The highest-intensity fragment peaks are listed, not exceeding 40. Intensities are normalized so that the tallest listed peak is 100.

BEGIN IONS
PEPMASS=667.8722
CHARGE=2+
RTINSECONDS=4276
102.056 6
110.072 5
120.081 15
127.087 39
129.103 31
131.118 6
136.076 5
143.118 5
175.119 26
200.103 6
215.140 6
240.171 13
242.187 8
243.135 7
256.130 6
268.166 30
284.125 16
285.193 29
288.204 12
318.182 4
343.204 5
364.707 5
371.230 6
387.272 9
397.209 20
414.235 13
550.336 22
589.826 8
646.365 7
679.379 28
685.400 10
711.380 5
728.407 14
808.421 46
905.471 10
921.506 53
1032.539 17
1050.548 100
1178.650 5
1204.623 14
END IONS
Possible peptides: no peptide assigned

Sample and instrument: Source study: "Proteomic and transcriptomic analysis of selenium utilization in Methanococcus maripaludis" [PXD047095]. The sample comes from Methanococcus maripaludis. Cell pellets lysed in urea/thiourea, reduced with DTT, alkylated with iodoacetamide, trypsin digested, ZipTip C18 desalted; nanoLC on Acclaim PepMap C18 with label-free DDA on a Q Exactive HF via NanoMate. Sample details: strain: JJ (DSM 2067); genome: CP026606; material: cells; medium: McSe medium. The proteins were cleaved with trypsin. Spectra were acquired by HCD fragmentation.